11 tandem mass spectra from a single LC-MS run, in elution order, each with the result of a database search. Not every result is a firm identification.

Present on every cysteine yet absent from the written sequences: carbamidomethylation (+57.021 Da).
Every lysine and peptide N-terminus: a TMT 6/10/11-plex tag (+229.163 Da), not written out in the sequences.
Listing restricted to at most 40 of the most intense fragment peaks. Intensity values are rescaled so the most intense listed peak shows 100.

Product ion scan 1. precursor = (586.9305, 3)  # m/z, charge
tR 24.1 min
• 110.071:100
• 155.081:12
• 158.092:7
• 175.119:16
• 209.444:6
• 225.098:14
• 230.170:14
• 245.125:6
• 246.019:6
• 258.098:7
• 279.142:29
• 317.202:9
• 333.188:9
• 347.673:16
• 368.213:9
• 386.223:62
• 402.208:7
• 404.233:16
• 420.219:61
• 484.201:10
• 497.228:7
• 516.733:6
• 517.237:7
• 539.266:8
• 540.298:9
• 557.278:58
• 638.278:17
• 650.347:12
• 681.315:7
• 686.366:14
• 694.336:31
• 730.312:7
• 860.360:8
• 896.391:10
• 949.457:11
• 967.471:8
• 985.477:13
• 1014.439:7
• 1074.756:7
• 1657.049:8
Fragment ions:
175.119	y1 +R
333.188	y3 +AS
420.219	y4 +S
557.278	y5 +H
279.142	y5^2
694.336	y6 +H
347.673	y6^2
896.391	y8 +SD
497.228	y9^2 +P
317.202	b1 +S
484.201	b2 +S[Phospho]
638.278	b4 +PG
158.092	y1-NH3
245.125	y2-NH3
402.208	y4-H2O
539.266	y5-H2O
516.733	y10-H2O^2
386.223	b2-H3PO4
540.298	b4-H3PO4
967.471	b9-H3PO4
155.081	int(PG)
225.098	int(HS)
110.071	H immonium
230.170	cleaved tag
517.237	y10-H2O^2 M+1
What it could be:
- SS[Phospho]PGAGPSDHHSASR, 95%
PTMs: phosphorylation on S2
Bonds covered: 10 of 14
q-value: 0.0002

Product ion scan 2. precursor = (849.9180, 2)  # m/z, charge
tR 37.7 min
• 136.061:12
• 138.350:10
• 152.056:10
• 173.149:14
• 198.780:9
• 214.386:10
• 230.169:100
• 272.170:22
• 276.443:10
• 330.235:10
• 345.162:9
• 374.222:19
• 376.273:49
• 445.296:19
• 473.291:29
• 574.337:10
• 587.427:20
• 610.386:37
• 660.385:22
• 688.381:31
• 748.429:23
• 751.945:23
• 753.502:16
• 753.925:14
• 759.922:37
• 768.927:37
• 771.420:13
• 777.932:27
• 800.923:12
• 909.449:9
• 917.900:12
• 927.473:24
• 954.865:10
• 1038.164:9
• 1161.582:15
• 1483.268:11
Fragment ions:
376.273	y1 +K
610.386	y3 +PH
374.222	b2 +SG
473.291	b3 +V
574.337	b4 +T
688.381	b5 +N
771.420	b6-CH4SO
445.296	a3
660.385	a5
800.923	p-H3PO4^2
230.169	cleaved tag
What it could be:
- SGVTNM[Oxidation]SS[Phospho]PHK, 80%
- SGVTNM[Oxidation]S[Phospho]SPHK, 15%
The peaks do not settle the modification site.

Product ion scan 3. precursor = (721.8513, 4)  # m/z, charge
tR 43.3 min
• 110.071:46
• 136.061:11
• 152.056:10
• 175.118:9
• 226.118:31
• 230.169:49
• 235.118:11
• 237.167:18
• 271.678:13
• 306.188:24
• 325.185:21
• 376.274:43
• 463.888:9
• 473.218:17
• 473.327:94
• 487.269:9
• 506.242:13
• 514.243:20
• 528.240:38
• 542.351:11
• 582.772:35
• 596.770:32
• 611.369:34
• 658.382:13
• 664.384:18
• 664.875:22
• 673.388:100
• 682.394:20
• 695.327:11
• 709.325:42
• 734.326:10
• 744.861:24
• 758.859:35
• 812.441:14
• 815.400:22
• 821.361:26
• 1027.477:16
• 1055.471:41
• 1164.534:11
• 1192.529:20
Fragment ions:
376.274	y1 +K
473.327	y2 +P
237.167	y2^2
487.269	b2 +QE
734.326	b4 +SC
821.361	b5 +S
1055.471	b7 +PH
528.240	b7^2
1192.529	b8 +H
596.770	b8^2
709.325	b10^2 +PQ
473.218	b10^3
758.859	b11^2 +V
506.242	b11^3
815.400	b12^2 +L
542.351	y3-H3PO4
271.678	y3-H3PO4^2
1027.477	a7
1164.534	a8
226.118	int(PQ)
235.118	int(PH)
325.185	int(PQV)
110.071	H immonium
230.169	cleaved tag
What it could be:
- QESCSPHHPQVLAQQGSGSS[Phospho]PK, 98%
PTMs: phosphorylation on S20
Bonds covered: 10 of 21

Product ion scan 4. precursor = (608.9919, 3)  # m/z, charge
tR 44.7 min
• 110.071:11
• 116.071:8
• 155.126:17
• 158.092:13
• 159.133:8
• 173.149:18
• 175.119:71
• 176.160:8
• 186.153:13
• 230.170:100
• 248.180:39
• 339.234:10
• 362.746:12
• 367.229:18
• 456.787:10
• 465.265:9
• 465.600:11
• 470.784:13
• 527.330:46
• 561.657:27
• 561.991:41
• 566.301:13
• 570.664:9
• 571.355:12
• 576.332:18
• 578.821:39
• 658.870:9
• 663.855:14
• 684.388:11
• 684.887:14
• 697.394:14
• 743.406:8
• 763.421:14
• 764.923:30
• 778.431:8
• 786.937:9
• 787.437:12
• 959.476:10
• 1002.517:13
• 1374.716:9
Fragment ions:
175.119	y1 +R
367.229	b1 +H
362.746	b2^2 +K
470.784	b4^2 +SE
578.821	b6^2 +TD
158.092	y1-NH3
571.355	y5-H3PO4
787.437	y7-H3PO4
663.855	b8-H3PO4^2
339.234	a1
576.332	p-H3PO4^3
110.071	H immonium
230.170	cleaved tag
What it could be:
- HKSETDTS[Phospho]LIR, 70%
- HKSETDT[Phospho]SLIR, 30%
The peaks do not settle the modification site.

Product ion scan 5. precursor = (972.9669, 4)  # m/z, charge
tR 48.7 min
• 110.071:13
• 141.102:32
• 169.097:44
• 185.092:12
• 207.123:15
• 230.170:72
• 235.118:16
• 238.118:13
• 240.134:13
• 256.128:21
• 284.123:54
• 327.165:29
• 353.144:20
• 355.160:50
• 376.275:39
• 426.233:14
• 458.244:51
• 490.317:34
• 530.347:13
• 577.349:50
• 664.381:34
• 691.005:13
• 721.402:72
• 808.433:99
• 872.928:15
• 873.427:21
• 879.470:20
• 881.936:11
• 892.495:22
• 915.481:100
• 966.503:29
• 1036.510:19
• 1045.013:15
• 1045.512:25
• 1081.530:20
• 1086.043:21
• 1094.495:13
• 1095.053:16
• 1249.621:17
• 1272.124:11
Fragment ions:
376.275	y1 +K
490.317	y2 +N
577.349	y3 +S
664.381	y4 +S
721.402	y5 +G
808.433	y6 +S
879.470	y7 +A
966.503	y8 +S
1081.530	y9 +D
1249.621	y11 +PA
915.481	b8-H3PO4
458.244	b8-H3PO4^2
881.936	b17-H3PO4^2
1045.013	b21-H3PO4^2
141.102	int(PA-CO)
169.097	int(PA)
185.092	int(PS)
207.123	int(PH-CO)
235.118	int(PH)
238.118	int(PSA-H2O)
240.134	int(PAA)
256.128	int(PSA)
284.123	int(ADP)
327.165	int(PSAA)
355.160	int(PAAD)
426.233	int(PSAAV)
110.071	H immonium
230.170	cleaved tag
1045.512	b21-H3PO4^2 M+1
What it could be:
- RAGSSASS[Phospho]PPSASSSPHPSAAVPAADPADSASGSSNK, 70%
- RAGSSAS[Phospho]SPPSASSSPHPSAAVPAADPADSASGSSNK, 10%
The peaks do not settle the modification site.

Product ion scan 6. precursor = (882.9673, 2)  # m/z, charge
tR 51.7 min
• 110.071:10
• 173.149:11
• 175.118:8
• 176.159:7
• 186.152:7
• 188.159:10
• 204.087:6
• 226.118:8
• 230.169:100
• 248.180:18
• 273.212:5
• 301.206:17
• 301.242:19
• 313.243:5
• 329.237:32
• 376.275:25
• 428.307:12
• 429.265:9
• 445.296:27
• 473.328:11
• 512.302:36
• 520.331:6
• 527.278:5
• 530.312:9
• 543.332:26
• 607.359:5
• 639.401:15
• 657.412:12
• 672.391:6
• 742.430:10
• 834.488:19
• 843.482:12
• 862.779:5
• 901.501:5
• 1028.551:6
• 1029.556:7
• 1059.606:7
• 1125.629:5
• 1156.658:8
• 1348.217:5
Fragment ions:
376.275	y1 +K
520.331	y3 +GS
607.359	y4 +S
301.206	b1 +A
429.265	b2 +Q
445.296	y2-H2O
512.302	b3-H3PO4
273.212	a1
230.169	cleaved tag
What it could be:
- AQT[Phospho]PPGPSLSGSK, 60%
- AQTPPGPS[Phospho]LSGSK, 35%
The peaks do not settle the modification site.

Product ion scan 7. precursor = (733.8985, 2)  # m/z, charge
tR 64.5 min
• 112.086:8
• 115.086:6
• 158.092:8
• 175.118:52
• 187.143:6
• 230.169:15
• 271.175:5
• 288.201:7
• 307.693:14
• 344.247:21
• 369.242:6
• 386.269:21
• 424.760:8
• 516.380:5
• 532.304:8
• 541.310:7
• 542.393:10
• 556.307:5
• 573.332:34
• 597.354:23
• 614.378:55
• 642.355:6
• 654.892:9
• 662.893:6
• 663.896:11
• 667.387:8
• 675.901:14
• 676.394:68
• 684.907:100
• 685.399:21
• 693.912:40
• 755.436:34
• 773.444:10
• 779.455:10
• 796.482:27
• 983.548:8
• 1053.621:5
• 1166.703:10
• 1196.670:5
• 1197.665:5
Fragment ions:
175.118	y1 +R
288.201	y2 +L
573.332	y5 +PST
386.269	b1 +R
614.378	b3 +ID
158.092	y1-NH3
271.175	y2-NH3
556.307	y5-NH3
642.355	y6-H3PO4
755.436	y7-H3PO4
983.548	y9-H3PO4
597.354	b3-NH3
796.482	b5-H3PO4
541.310	b8-H3PO4^2
684.907	p-H3PO4^2
112.086	R-NH3 immonium
230.169	cleaved tag
What it could be:
- RIDIS[Phospho]PSTLR, 99%
PTMs: phosphorylation on S5
Bonds covered: 5 of 9
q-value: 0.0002

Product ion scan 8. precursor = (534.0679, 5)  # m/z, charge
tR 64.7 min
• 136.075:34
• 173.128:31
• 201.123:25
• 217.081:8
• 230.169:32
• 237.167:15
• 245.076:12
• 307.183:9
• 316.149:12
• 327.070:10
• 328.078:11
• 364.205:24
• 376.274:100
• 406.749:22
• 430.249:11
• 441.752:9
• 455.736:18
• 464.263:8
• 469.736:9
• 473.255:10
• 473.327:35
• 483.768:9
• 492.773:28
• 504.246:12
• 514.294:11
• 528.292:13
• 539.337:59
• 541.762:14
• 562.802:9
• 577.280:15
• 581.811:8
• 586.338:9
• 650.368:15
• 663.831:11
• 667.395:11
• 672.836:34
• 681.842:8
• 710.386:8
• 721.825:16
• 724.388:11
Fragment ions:
376.274	y1 +K
539.337	y2 +Y
667.395	y3 +Q
469.736	b6^2
541.762	b8^2 +SG
577.280	b9^2 +A
721.825	b12^2 +SSD
650.368	y3-NH3
307.183	b4-H3PO4^2
364.205	b5-H3PO4^2
464.263	b7-H3PO4^2
504.246	b7-H2O^2
492.773	b8-H3PO4^2
528.292	b9-H3PO4^2
672.836	b12-H3PO4^2
173.128	int(IS-CO)
201.123	int(IS)
217.081	int(DE-CO)
245.076	int(DE)
316.149	int(SDI)
136.075	Y immonium
230.169	cleaved tag
What it could be:
- RTGS[Phospho]NISGASSDISLDEQYK, 70%
- RT[Phospho]GSNISGASSDISLDEQYK, 30%
The peaks do not settle the modification site.

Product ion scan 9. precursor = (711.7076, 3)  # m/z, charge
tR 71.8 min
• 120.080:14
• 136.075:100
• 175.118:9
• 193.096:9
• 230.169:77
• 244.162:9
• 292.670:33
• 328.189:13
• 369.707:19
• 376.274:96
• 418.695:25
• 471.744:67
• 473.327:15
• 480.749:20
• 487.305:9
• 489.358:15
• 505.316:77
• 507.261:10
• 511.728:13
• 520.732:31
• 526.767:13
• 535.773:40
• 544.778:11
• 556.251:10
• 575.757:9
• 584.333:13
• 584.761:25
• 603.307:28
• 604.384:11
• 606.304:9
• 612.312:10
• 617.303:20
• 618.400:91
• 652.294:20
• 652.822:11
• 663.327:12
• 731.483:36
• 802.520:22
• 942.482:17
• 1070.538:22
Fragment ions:
376.274	y1 +K
505.316	y2 +E
618.400	y3 +L
731.483	y4 +I
802.520	y5 +A
520.732	b7^2
556.251	b8^2 +A
584.761	b9^2 +G
487.305	y2-H2O
584.333	b3-H3PO4
292.670	b3-H3PO4^2
328.189	b4-H3PO4^2
418.695	b5-H2O^2
942.482	b7-H3PO4
471.744	b7-H3PO4^2
511.728	b7-H2O^2
507.261	b8-H3PO4^2
1070.538	b9-H3PO4
535.773	b9-H3PO4^2
575.757	b9-H2O^2
617.303	b10-H3PO4^2
652.822	b11-H3PO4^2
136.075	Y immonium
230.169	cleaved tag
What it could be:
- RES[Phospho]ATADAGYAILEK, 99%
PTMs: phosphorylation on S3
Bonds covered: 8 of 14
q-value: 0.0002

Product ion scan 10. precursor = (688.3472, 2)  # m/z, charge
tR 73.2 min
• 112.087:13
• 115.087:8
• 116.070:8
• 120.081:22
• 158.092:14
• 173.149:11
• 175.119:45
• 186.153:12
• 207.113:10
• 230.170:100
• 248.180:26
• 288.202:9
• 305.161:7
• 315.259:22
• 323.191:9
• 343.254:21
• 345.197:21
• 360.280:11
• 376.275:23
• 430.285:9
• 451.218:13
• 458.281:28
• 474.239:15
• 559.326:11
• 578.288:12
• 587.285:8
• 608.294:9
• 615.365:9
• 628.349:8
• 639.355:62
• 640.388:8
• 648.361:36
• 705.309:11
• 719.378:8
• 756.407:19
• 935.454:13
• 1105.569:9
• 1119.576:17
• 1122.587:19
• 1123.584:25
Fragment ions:
175.119	y1 +R
343.254	b1 +L
430.285	b2 +S
559.326	b3 +E
158.092	y1-NH3
305.161	y2-NH3
719.378	y6-H3PO4
935.454	y8-H3PO4
628.349	b4-H3PO4
756.407	b5-H3PO4
315.259	a1
639.355	p-H3PO4^2
112.087	R-NH3 immonium
120.081	F immonium
230.170	cleaved tag
What it could be:
- LSES[Phospho]QLSFR, 90%
- LSESQLS[Phospho]FR, 10%
The peaks do not settle the modification site.
PTMs: phosphorylation on S4
Bonds covered: 4 of 8
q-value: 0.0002

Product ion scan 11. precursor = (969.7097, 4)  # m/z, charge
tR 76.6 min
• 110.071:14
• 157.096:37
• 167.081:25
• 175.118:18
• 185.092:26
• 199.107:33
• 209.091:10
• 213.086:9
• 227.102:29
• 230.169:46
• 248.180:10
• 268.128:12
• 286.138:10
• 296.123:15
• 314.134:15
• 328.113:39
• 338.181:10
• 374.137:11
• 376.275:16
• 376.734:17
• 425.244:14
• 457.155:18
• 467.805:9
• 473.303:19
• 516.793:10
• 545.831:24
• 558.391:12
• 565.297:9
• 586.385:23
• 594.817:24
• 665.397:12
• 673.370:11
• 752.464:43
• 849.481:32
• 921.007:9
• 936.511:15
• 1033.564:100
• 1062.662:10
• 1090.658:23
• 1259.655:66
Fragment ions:
175.118	y1 +R
338.181	y2 +Y
665.397	y5 +TLI
849.481	y7 +PS
425.244	y7^2
936.511	y8 +S
1033.564	y9 +P
1259.655	y11 +PE
473.303	b2 +SR
586.385	b3 +I
594.817	b8^2
752.464	b5-H3PO4
376.734	b5-H3PO4^2
1090.658	b8-H3PO4
545.831	b8-H3PO4^2
558.391	a3
157.096	int(PS-CO)
167.081	int(PS-H2O)
185.092	int(PS)
199.107	int(TP)
209.091	int(PE-H2O)
213.086	int(PD)
227.102	int(PE)
268.128	int(PST-H2O)
286.138	int(PST)
296.123	int(TPD-H2O)
314.134	int(TPD)
328.113	int(PDD)
374.137	int(PEM[Oxidation])
457.155	int(PDDE)
565.297	int(PLQPE)
230.169	cleaved tag
What it could be:
- SRIPS[Phospho]PLQPEM[Oxidation]QGTPDDEPSEPEPSPSTLIYR, 90%
PTMs: phosphorylation on S5 and oxidation on M11
Bonds covered: 10 of 31
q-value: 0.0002

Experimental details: Sample organism: Homo sapiens. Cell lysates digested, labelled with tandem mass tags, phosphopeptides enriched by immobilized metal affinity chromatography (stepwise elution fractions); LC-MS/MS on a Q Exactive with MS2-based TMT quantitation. The digest was prepared with trypsin. The experiment used Q Exactive as its mass spectrometer.